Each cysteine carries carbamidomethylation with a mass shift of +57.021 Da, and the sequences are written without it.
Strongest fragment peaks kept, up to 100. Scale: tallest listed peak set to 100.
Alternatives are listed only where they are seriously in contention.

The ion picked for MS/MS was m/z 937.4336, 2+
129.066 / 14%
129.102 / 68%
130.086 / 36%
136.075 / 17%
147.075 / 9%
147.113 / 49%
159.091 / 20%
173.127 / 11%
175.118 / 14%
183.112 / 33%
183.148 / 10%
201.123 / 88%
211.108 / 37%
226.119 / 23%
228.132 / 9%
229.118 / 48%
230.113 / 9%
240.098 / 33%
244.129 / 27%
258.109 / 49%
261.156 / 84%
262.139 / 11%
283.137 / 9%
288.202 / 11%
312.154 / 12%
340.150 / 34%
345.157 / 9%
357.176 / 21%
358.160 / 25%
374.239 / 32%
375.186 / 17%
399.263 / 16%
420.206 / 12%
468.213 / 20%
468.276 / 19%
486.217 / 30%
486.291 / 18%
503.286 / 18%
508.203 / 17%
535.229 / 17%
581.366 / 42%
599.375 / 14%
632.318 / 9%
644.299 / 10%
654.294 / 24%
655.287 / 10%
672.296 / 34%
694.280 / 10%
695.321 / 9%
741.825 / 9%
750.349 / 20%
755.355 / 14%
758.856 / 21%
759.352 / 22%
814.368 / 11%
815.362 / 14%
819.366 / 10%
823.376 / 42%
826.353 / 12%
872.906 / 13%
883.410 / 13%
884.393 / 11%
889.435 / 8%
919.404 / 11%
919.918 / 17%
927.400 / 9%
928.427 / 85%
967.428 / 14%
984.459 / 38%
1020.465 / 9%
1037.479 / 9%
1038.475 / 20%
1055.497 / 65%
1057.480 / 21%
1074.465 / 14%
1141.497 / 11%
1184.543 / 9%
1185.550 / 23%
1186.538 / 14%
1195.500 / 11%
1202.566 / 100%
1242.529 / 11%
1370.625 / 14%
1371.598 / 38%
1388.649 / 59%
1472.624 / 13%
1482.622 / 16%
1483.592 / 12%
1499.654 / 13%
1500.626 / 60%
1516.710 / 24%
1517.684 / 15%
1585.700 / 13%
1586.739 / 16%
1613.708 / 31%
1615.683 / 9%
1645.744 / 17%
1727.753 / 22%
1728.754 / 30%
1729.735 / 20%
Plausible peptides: none found
Measured neutral mass: 1872.853 Da

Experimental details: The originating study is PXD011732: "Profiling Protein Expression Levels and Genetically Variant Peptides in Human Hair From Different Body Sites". The sample was sourced from Homo sapiens. Hair shafts from four body sites of subjects were analysed by label-free shotgun proteomics to test whether protein profiles and genetically variant peptides depend on anatomic site. The aim is forensic identification of individuals and of the site of origin of hair. The sample was digested using trypsin. The fragmentation method was HCD, and the measurements were made on Q Exactive.